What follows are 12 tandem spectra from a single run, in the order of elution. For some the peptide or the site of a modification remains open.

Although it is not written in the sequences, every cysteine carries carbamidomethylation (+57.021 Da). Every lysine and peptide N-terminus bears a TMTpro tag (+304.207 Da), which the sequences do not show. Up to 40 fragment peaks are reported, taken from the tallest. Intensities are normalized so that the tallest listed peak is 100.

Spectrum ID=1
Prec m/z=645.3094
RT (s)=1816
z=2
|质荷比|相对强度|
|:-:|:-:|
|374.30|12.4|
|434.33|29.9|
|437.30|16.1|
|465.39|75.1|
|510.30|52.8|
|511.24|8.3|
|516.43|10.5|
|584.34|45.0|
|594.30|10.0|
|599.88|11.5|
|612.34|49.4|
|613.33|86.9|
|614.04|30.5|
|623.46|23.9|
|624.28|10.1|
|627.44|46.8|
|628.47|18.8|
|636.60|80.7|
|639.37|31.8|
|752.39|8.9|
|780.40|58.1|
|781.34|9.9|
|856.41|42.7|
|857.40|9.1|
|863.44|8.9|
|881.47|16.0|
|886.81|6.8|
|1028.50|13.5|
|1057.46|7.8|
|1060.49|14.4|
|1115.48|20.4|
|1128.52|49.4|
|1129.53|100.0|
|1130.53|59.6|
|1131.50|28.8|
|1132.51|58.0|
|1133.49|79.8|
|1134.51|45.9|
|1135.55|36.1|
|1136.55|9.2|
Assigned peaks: [(510.30, "y(4)+"), (639.37, "y(5)+"), (856.41, "y(7)+"), (434.33, "b(1)+"), (594.30, "b(2)+"), (780.40, "b(4)+"), (881.47, "b(5)+"), (1028.50, "b(6)+"), (1115.48, "b(7)+"), (863.44, "b(5)-H2O+"), (623.46, "a(3)+"), (752.39, "a(4)+"), (636.60, "prec-H2O++"), (511.24, "y(4)+ M+1"), (781.34, "b(4)+ M+1"), (857.40, "y(7)+ M+1")]
Candidates:
1. ECGETFSR, 0.99
Modified residues: only the fixed ones; Calculated monoisotopic mass: 1288.6042 Da; Backbone bonds with an ion: 7 of 7; Taxon: Rattus norvegicus; Order not fixed by the main ion series: none

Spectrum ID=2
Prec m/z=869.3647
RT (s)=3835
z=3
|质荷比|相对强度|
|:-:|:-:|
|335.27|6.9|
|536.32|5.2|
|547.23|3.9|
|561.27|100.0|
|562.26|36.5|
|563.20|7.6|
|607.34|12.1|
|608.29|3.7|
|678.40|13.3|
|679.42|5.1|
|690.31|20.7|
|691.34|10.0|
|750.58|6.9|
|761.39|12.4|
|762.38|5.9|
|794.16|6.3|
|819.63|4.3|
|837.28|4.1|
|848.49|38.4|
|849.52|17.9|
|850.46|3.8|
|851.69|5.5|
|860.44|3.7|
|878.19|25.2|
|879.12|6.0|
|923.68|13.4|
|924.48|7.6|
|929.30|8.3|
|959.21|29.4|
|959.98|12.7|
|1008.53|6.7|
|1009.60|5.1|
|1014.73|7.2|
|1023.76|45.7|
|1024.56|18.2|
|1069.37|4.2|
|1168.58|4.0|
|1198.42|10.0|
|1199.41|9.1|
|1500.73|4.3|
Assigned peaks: [(335.27, "y(2)+"), (561.27, "y(4)+"), (690.31, "y(5)+"), (761.39, "y(6)+"), (860.44, "y(7)+"), (536.32, "b(2)+"), (607.34, "b(3)+"), (678.40, "b(4)+"), (848.49, "b(6)+"), (1008.53, "b(7)+"), (1168.58, "b(8)+"), (750.58, "b(11)++"), (794.16, "b(12)++"), (923.68, "b(14)++"), (959.21, "b(15)++"), (1023.76, "b(16)++"), (562.26, "y(4)+ M+1"), (608.29, "b(3)+ M+1"), (679.42, "b(4)+ M+1"), (691.34, "y(5)+ M+1"), (762.38, "y(6)+ M+1"), (849.52, "b(6)+ M+1"), (1009.60, "b(7)+ M+1")]
Candidates:
1. CAAAGICCSDESCVAEPECR, 0.99
Modified residues: only the fixed ones; Calculated monoisotopic mass: 2605.0660 Da; Backbone bonds with an ion: 13 of 19; Taxon: Rattus norvegicus; Order not fixed by the main ion series: C1-A2, G5-I6, S9-E11, P17-E18, C19-R20

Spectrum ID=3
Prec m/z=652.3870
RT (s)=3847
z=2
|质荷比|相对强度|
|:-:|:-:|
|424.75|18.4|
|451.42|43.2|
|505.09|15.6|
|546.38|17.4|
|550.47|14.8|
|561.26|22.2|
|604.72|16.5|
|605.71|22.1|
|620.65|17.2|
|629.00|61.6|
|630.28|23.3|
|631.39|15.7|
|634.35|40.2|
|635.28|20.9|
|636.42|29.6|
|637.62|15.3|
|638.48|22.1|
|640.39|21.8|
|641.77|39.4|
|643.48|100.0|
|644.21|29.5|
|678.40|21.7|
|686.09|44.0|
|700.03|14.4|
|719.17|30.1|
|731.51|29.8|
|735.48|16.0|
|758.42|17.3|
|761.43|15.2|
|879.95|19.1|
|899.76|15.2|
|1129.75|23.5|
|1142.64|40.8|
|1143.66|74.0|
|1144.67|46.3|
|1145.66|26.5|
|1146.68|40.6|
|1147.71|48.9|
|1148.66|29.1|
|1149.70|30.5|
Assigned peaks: [(758.42, "y(7)+"), (546.38, "b(3)+"), (1129.75, "b(9)+"), (643.48, "prec-H2O++"), (644.21, "prec-NH3++")]
Candidates:
1. AAVAQVIGDR, 0.50

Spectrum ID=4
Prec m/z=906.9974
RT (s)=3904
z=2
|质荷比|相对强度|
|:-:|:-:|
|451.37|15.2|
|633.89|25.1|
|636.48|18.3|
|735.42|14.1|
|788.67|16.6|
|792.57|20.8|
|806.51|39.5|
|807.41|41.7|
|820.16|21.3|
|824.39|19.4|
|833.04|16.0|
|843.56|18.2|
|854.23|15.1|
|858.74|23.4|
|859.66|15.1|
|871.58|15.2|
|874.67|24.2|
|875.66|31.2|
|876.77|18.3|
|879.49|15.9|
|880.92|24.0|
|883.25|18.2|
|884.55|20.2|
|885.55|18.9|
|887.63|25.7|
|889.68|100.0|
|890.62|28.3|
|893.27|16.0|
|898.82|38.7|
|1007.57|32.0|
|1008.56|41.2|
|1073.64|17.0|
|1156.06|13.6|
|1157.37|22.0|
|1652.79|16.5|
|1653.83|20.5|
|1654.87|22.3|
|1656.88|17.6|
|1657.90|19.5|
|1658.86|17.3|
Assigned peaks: [(451.37, "y(1)+"), (636.48, "y(3)+"), (806.51, "y(5)+"), (1007.57, "b(6)+"), (735.42, "a(4)+")]
Candidates:
1. VTEEEDGLGQK, 0.90
Modified residues: only the fixed ones; Calculated monoisotopic mass: 1811.9762 Da; Backbone bonds with an ion: 3 of 10; Taxon: Rattus norvegicus; Order not fixed by the main ion series: V1-D6, G7-L8, G9-Q10

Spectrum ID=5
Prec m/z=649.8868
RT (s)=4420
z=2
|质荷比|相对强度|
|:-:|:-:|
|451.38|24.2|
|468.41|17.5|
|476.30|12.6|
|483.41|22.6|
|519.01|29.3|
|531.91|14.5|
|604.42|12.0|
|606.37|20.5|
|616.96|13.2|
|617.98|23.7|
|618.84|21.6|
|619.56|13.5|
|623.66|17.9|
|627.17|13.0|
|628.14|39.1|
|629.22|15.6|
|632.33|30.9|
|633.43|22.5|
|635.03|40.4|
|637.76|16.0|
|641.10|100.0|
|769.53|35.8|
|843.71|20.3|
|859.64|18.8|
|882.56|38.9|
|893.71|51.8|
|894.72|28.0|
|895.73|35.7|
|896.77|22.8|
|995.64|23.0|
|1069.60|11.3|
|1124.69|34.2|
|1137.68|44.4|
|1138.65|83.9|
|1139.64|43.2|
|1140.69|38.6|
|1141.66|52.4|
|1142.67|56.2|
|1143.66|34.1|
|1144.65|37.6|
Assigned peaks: [(893.71, "y(7)+"), (606.37, "b(3)+"), (769.53, "b(4)+"), (882.56, "b(5)+"), (995.64, "b(6)+"), (1124.69, "b(7)+"), (641.10, "prec-H2O++"), (894.72, "y(7)+ M+1")]
Candidates:
1. TTVYILER, 0.99
Modified residues: only the fixed ones; Calculated monoisotopic mass: 1297.7566 Da; Backbone bonds with an ion: 6 of 7; Taxon: Rattus norvegicus; Order not fixed by the main ion series: T2-V3

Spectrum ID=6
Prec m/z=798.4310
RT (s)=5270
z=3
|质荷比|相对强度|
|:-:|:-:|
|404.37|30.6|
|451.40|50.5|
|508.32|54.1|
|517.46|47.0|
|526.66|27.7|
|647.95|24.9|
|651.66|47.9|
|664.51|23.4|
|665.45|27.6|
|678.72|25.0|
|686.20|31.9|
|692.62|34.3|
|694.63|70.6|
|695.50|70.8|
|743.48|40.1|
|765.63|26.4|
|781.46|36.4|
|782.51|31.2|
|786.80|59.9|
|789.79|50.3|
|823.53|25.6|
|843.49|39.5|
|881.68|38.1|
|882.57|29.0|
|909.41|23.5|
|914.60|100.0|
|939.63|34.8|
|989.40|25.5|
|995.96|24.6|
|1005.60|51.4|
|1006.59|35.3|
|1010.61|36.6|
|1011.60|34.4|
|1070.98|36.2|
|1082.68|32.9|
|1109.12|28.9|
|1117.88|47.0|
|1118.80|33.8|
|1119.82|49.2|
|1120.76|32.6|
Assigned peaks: [(451.40, "y(1)+"), (508.32, "y(2)+"), (781.46, "y(4)+"), (909.41, "y(5)+"), (1010.61, "y(6)+"), (651.66, "y(9)++"), (995.96, "y(15)++"), (404.37, "b(1)+"), (517.46, "b(2)+"), (743.48, "b(4)+"), (1005.60, "b(6)+"), (692.62, "b(10)++"), (694.63, "y(3)+ or y(10)++"), (1006.59, "b(6)+ M+1")]
Candidates:
1. VIPEFDSPGHTQSWGK, 0.99
Modified residues: only the fixed ones; Calculated monoisotopic mass: 2392.2672 Da; Backbone bonds with an ion: 10 of 15; Order not fixed by the main ion series: P3-E4, F5-D6, P8-H10, S13-W14

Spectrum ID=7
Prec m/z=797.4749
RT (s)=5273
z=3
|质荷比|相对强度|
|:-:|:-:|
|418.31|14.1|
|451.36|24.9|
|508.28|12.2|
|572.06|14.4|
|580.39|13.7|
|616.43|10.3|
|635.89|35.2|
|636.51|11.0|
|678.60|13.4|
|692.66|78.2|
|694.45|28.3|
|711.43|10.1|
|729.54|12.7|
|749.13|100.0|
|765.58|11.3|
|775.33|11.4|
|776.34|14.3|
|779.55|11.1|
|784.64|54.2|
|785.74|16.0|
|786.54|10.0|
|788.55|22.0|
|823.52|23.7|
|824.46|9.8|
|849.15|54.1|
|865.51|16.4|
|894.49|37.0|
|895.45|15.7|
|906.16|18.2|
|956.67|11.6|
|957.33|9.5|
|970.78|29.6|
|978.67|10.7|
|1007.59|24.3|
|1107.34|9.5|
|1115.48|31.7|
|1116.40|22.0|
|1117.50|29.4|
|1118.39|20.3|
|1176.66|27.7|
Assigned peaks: [(451.36, "y(1)+"), (580.39, "y(2)+"), (694.45, "y(3)+"), (823.52, "y(4)+"), (894.49, "y(5)+"), (1007.59, "y(6)+"), (572.06, "b(4)++"), (635.89, "b(5)++"), (692.66, "b(6)++"), (749.13, "b(7)++"), (784.64, "b(8)++"), (849.15, "b(9)++"), (906.16, "b(10)++"), (970.78, "b(11)++"), (824.46, "y(4)+ M+1"), (895.45, "y(5)+ M+1")]
Candidates:
1. KLYEQILAENEK, 0.99
Modified residues: only the fixed ones; Calculated monoisotopic mass: 2389.4038 Da; Backbone bonds with an ion: 8 of 11; Taxon: Rattus norvegicus; Order not fixed by the main ion series: K1-E4

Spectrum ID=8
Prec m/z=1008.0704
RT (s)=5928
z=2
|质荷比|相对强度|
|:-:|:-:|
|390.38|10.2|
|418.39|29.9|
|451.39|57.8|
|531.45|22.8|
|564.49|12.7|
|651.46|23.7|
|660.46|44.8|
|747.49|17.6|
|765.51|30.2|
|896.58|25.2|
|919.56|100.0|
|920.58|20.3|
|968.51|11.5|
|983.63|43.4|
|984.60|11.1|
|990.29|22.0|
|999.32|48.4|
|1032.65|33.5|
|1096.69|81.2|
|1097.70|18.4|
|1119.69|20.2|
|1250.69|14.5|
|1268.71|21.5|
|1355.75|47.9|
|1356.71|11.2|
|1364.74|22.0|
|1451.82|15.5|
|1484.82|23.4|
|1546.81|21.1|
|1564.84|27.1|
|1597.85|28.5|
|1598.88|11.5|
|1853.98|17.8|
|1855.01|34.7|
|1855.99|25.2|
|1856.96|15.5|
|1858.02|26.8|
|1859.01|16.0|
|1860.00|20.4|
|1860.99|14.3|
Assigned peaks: [(451.39, "y(1)+"), (564.49, "y(2)+"), (651.46, "y(3)+"), (765.51, "y(4)+"), (896.58, "y(5)+"), (983.63, "y(6)+"), (1096.69, "y(7)+"), (1268.71, "y(9)+"), (1355.75, "y(10)+"), (1484.82, "y(11)+"), (1597.85, "y(12)+"), (418.39, "b(1)+"), (531.45, "b(2)+"), (660.46, "b(3)+"), (747.49, "b(4)+"), (919.56, "b(6)+"), (1032.65, "b(7)+"), (1119.69, "b(8)+"), (1250.69, "b(9)+"), (1364.74, "b(10)+"), (1451.82, "b(11)+"), (1564.84, "b(12)+"), (1546.81, "b(12)-H2O+"), (390.38, "a(1)+"), (999.32, "prec-H2O++"), (920.58, "b(6)+ M+1"), (984.60, "y(6)+ M+1"), (1097.70, "y(7)+ M+1"), (1356.71, "y(10)+ M+1"), (1598.88, "y(12)+ M+1")]
Candidates:
1. LLESGDLSMNSIK, 0.99
Modified residues: only the fixed ones; Calculated monoisotopic mass: 2014.1266 Da; Backbone bonds with an ion: 11 of 12; Taxon: Rattus norvegicus; Order not fixed by the main ion series: G5-D6

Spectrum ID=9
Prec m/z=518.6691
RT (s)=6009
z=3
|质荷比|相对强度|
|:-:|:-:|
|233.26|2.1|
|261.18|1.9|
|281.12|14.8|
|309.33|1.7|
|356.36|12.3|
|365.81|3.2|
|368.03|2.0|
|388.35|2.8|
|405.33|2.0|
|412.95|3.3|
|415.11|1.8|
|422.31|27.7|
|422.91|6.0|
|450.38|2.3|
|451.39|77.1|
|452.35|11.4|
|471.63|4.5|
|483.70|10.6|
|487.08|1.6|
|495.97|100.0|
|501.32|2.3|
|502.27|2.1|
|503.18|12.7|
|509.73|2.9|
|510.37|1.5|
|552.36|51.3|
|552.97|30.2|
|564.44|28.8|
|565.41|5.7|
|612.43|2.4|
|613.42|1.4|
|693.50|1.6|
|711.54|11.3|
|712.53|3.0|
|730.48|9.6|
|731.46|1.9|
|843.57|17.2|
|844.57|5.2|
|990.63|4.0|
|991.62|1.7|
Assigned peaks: [(451.39, "y(1)+"), (564.44, "y(2)+"), (711.54, "y(3)+"), (356.36, "y(3)++"), (412.95, "y(4)++"), (730.48, "b(4)+"), (365.81, "b(4)++"), (843.57, "b(5)+"), (422.31, "b(5)++"), (990.63, "b(6)+"), (495.97, "b(6)++"), (552.36, "b(7)++"), (452.35, "y(1)+ M+1"), (565.41, "y(2)+ M+1"), (731.46, "b(4)+ M+1"), (844.57, "b(5)+ M+1"), (991.62, "b(6)+ M+1")]
Candidates:
1. NTPLLFLK, 0.99
Modified residues: only the fixed ones; Calculated monoisotopic mass: 1552.9838 Da; Backbone bonds with an ion: 4 of 7; Taxon: Rattus norvegicus; Order not fixed by the main ion series: N1-L4

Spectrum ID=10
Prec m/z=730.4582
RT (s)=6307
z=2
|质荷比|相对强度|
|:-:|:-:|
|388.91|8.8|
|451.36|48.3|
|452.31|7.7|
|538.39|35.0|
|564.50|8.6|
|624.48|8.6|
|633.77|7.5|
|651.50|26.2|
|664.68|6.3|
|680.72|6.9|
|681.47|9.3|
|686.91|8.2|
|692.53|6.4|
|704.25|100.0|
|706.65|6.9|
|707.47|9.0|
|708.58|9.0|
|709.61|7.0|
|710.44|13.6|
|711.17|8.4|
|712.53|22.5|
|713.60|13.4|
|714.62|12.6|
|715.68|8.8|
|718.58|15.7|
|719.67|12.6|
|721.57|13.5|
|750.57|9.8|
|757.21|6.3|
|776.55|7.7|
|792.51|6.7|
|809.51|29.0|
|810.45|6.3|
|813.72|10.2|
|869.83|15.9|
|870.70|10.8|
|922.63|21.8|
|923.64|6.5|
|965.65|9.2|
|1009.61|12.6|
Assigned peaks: [(451.36, "y(1)+"), (538.39, "y(2)+"), (651.50, "y(3)+"), (750.57, "y(4)+"), (710.44, "b(3)+"), (809.51, "b(4)+"), (922.63, "b(5)+"), (1009.61, "b(6)+"), (692.53, "b(3)-H2O+"), (792.51, "b(4)-NH3+"), (721.57, "prec-H2O++"), (452.31, "y(1)+ M+1"), (810.45, "b(4)+ M+1"), (923.64, "b(5)+ M+1")]
Candidates:
1. YELVLSK, 0.90
Modified residues: only the fixed ones; Calculated monoisotopic mass: 1458.8943 Da; Backbone bonds with an ion: 4 of 6; Order not fixed by the main ion series: Y1-L3

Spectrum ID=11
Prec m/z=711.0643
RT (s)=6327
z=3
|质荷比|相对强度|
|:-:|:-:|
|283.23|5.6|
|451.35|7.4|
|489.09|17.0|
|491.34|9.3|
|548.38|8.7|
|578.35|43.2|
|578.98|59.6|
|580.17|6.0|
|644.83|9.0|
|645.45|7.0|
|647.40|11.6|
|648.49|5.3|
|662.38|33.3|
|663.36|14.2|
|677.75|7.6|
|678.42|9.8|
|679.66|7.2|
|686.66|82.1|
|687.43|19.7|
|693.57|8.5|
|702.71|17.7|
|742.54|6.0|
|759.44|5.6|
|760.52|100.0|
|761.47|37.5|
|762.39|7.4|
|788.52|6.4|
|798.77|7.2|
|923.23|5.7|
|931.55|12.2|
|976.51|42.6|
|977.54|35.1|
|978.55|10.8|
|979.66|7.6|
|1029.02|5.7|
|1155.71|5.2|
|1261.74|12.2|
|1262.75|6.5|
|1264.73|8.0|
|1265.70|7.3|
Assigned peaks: [(976.51, "y(8)+"), (489.09, "y(8)++"), (686.66, "y(12)++"), (647.40, "b(4)+"), (760.52, "b(5)+"), (1155.71, "b(9)+"), (578.35, "b(9)++"), (548.38, "a(3)+"), (648.49, "b(4)+ M+1"), (761.47, "b(5)+ M+1")]
Candidates:
1. GLTAIPANLPETMTEIR, 0.60

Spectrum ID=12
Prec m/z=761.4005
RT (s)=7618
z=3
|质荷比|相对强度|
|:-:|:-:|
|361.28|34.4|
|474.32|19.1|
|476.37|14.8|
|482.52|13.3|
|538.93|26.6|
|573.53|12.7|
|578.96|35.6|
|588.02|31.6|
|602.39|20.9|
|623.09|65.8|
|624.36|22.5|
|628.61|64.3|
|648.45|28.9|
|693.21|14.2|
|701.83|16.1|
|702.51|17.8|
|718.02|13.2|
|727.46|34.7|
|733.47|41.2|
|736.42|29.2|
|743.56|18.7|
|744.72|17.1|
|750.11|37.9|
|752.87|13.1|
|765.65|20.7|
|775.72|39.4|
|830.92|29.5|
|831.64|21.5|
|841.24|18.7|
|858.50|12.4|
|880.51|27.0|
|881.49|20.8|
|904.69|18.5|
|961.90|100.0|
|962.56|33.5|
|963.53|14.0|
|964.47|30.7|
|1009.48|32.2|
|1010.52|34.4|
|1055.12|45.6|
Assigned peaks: [(361.28, "y(2)+"), (474.32, "y(3)+"), (602.39, "y(4)+"), (733.47, "y(5)+"), (880.51, "y(6)+"), (1009.48, "y(7)+"), (648.45, "b(3)+"), (858.50, "b(5)+"), (588.02, "b(8)++"), (701.83, "b(10)++"), (775.72, "b(11)++"), (841.24, "b(12)++"), (961.90, "b(14)++"), (727.46, "b(4)-H2O+"), (578.96, "b(8)-H2O++"), (628.61, "b(9)-H2O++")]
Candidates:
1. LETPLDNSVEFMQIWR, 0.99
Modified residues: only the fixed ones; Calculated monoisotopic mass: 2281.1737 Da; Backbone bonds with an ion: 9 of 15; Taxon: Rattus norvegicus; Order not fixed by the main ion series: L1-T3, P4-L5, D6-S8, W15-R16

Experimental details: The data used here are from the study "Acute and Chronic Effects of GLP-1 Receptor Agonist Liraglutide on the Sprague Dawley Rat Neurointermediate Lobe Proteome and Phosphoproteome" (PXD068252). Sample: Rattus norvegicus. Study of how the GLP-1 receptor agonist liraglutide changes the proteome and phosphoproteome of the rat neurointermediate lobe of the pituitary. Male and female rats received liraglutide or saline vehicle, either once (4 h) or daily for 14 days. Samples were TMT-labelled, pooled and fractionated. Experimental condition: material: neurointermediate lobe of pituitary; strain: Sprague Dawley; fraction: 10. Enzyme used for proteolysis: trypsin. Spectra were recorded on Orbitrap Fusion Lumos using CID fragmentation. MS2 resolution: low (0.5 m/z tolerance).